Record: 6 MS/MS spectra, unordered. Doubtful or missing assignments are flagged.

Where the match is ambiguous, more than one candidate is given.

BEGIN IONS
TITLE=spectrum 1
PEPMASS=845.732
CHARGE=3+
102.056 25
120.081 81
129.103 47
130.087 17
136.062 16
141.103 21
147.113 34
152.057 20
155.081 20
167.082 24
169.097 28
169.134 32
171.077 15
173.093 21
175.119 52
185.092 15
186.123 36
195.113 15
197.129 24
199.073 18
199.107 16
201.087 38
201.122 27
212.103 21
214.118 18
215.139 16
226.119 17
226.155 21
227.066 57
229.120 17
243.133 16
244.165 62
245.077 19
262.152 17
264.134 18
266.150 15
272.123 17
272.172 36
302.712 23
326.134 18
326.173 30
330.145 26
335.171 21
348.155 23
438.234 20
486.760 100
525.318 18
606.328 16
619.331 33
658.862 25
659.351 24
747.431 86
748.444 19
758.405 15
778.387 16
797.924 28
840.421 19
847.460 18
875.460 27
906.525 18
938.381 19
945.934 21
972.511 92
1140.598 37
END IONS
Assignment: EAFAAGGGGGGLSVS[+79.9663]PPAPPTATAATSR 70%; alternatively EAFAAGGGGGGLS[+79.9663]VSPPAPPTATAATSR 20%
Same sequence; the site is what is uncertain.
Organism: Neurospora crassa
Identified fragments under the best match:
175.119	y1
262.152	y2
875.460	y9
438.234	y9^2+
972.511	y10
486.760	y10^2+
1140.598	y12
619.331	y13^2+
201.087	b2
348.155	b3
659.351	y7-18
330.145	b3-18
102.056	a1
173.093	a2
266.150	PPA internal
120.081	immonium F

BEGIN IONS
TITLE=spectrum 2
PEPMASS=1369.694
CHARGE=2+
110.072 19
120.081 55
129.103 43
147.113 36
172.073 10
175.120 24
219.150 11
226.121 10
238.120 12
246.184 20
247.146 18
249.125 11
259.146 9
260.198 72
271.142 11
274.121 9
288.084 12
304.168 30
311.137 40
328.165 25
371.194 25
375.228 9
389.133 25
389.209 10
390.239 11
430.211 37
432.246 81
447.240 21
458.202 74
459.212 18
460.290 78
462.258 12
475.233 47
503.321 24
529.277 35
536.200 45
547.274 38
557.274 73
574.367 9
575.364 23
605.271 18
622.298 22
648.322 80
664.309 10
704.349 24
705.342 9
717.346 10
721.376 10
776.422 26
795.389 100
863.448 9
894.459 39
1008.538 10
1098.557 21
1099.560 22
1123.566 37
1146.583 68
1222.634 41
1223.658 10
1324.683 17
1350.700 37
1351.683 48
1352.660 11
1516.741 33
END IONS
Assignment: ISSTIVAQHADVPC[+57.0215]IPWSGTGVSEVK 90%
Bonds covered: 11 of 25
Organism: Neurospora crassa
Order taken from the database: I1-T4, I5-A10, P13-I15, P16-W17, G19-V22
Identified fragments:
147.113	y1
246.184	y2
375.228	y3
462.258	y4
776.422	y8
863.448	y9
1146.583	y11
1516.741	y14
389.209	b4
1008.538	b10
1123.566	b11
1222.634	b12
129.103	y1-18
371.194	b4-18
110.072	immonium H

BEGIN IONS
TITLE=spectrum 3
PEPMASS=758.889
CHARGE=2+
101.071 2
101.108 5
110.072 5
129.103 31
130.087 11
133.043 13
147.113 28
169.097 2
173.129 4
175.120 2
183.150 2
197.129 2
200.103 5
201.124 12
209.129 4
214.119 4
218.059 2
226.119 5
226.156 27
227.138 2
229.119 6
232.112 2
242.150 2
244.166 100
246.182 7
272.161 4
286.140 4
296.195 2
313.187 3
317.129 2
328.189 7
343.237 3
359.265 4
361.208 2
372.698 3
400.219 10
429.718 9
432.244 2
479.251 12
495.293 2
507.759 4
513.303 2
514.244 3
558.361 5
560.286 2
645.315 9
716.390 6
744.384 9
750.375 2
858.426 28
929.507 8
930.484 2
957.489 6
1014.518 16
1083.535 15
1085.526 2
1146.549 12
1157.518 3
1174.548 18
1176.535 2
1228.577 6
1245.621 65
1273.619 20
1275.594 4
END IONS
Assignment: RLGGTC[+57.0215]VNVGC[+57.0215]VPK 99%
Bonds covered: 8 of 13
Organism: Neurospora crassa
Order taken from the database: R1-C6
Identified fragments:
147.113	y1
244.166	y2
343.237	y3
560.286	y5
645.315	b6
744.384	b7
372.698	b7^2+
858.426	b8
429.718	b8^2+
957.489	b9
479.251	b9^2+
1014.518	b10
507.759	b10^2+
1174.548	b11
1273.619	b12
129.103	y1-18
130.087	y1-17
226.156	y2-18
227.138	y2-17
1157.518	b11-17
716.390	a7
1146.549	a11
1245.621	a12
750.375	p-17^2+
197.129	VP internal
214.119	VN internal
218.059	GC[+57.0215] internal
313.187	VNV internal
317.129	VGC[+57.0215] internal
101.108	immonium K
133.043	immonium C(cam)

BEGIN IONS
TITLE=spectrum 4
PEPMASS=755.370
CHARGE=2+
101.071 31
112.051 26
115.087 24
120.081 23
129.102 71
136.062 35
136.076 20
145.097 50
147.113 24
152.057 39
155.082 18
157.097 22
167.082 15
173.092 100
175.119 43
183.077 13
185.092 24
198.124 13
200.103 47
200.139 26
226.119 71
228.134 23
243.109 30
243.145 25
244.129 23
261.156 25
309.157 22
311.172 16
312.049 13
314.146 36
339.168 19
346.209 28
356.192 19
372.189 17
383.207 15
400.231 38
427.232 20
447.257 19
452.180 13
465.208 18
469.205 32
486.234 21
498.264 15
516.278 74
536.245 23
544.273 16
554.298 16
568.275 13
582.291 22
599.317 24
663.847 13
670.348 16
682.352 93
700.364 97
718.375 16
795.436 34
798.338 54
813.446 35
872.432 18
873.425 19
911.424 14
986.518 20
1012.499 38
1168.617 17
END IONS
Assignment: TAAQNIIPSS[+79.9663]TGAAK 80%; alternatively TAAQNIIPS[+79.9663]STGAAK 15%
Same sequence; the site is what is uncertain.
Organism: Neurospora crassa
Identified fragments under the best match:
147.113	y1
346.209	y4
447.257	y5
798.338	y8
911.424	y9
173.092	b2
244.129	b3
372.189	b4
486.234	b5
599.317	b6
129.102	y1-18
200.139	y2-18
516.278	y6-98
700.364	y8-98
813.446	y9-98
155.082	b2-18
226.119	b3-18
469.205	b5-17
582.291	b6-17
145.097	a2
200.103	GAA internal
314.146	AQN internal
356.192	QNI internal
427.232	AQNI internal
101.071	immonium Q

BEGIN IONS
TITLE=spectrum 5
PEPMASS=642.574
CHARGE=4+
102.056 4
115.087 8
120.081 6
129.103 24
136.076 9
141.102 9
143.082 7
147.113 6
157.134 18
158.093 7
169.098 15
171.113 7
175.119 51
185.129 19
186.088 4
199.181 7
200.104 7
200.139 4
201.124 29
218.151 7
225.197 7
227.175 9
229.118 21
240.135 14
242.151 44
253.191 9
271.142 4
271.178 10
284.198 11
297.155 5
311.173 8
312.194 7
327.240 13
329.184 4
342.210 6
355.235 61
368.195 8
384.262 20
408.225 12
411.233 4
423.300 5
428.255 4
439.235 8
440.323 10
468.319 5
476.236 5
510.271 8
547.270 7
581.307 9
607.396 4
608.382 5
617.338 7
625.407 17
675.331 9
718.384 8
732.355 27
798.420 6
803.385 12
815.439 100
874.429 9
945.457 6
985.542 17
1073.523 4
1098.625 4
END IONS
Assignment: DLLSNVGSGGAAAAPAAAGAAAAGGAAEEAK 90%
Bonds covered: 11 of 30
Organism: Neurospora crassa
Order taken from the database: D1-L2, L3-A18, G19-A20, G25-A26
Identified fragments:
147.113	y1
218.151	y2
476.236	y4
547.270	y5
675.331	y7
732.355	y8
803.385	y9
874.429	y10
945.457	y11
1073.523	y13
229.118	b2
129.103	y1-18
200.139	y2-18
329.184	y3-18
201.124	a2
102.056	immonium E

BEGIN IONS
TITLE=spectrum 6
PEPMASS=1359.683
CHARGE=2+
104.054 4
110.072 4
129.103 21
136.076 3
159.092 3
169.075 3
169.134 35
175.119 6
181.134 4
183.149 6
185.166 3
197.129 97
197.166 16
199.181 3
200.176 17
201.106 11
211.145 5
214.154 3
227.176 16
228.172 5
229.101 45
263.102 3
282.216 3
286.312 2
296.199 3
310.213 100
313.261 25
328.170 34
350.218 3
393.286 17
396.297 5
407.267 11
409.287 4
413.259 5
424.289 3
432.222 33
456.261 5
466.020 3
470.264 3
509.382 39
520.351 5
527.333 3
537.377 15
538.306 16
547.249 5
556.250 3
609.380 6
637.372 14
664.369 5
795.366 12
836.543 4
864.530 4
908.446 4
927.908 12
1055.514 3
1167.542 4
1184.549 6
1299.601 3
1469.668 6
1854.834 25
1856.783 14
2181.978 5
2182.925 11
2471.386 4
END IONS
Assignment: KVPVLPMVPAGC[+57.0215]GLDEFITFDQER 99%
Bonds covered: 13 of 23
Organism: Neurospora crassa
Order taken from the database: K1-V2, P3-V4, P6-V8, P9-C12, G13-L14, T19-F20, Q22-E23
Identified fragments:
175.119	y1
432.222	y3
547.249	y4
795.366	y6
908.446	y7
1055.514	y8
1184.549	y9
1299.601	y10
1469.668	y12
1854.834	y16
927.908	y16^2+
2181.978	y19
228.172	b2
424.289	b4
537.377	b5
864.530	b8
1167.542	y9-17
211.145	b2-17
407.267	b4-17
520.351	b5-17
200.176	a2
396.297	a4
509.382	a5
836.543	a8
296.199	VPV internal
310.213	PVL internal
328.170	PMV internal
538.306	PVLPM internal
637.372	PVLPMV internal
104.054	immonium M

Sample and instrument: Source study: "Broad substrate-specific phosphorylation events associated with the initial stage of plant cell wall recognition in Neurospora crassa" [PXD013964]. Sample from Neurospora crassa. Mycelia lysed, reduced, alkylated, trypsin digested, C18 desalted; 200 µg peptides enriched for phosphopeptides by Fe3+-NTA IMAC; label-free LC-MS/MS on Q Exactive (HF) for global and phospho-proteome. Protease: trypsin.